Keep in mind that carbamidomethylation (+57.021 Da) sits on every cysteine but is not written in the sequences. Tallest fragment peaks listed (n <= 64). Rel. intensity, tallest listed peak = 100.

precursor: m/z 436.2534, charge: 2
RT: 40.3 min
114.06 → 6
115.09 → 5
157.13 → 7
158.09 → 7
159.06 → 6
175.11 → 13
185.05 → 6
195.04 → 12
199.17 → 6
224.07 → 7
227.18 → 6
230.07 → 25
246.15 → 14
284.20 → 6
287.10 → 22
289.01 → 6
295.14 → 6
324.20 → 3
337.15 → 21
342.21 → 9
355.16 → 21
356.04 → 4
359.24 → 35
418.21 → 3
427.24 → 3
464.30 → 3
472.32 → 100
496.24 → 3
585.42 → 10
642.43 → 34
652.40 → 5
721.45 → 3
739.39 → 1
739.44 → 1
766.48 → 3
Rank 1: NGDLLIAR [90%] / NDGLLIAR [10%]
The peaks leave doubt about the order of one residue pair.
PTMs: none
Precursor error: -0.1 ppm
Matched intensity: 47%
Bond coverage: 4 of 7
From protein: Protein GOLVEN 9 (GLV9, F4KB79)
Protein positions: 31-38
Species: Arabidopsis thaliana
Precursor neutral mass: 870.492 Da
Ion assignments, assuming the first:
114.06 → 6 (none)
115.09 → 5 (none)
157.13 → 7 (none)
158.09 → 7 (y(1)-NH3)
159.06 → 6 (none)
175.11 → 13 (none)
185.05 → 6 (none)
195.04 → 12 (none)
199.17 → 6 (none)
224.07 → 7 (none)
227.18 → 6 (internal-LL)
230.07 → 25 (none)
246.15 → 14 (y(2))
284.20 → 6 (none)
287.10 → 22 (b(3))
289.01 → 6 (none)
295.14 → 6 (none)
324.20 → 3 (none)
337.15 → 21 (none)
342.21 → 9 (y(3)-NH3)
355.16 → 21 (none)
356.04 → 4 (none)
359.24 → 35 (y(3))
418.21 → 3 (none)
427.24 → 3 (none)
464.30 → 3 (none)
472.32 → 100 (y(4))
496.24 → 3 (b(5)-NH3)
585.42 → 10 (none)
642.43 → 34 (none)
652.40 → 5 (none)
721.45 → 3 (none)
739.39 → 1 (none)
739.44 → 1 (y(7)-H2O)
766.48 → 3 (none)

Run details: Taxon: Arabidopsis thaliana. Protein cleavage by trypsin. Spectrometer: TripleTOF 5600.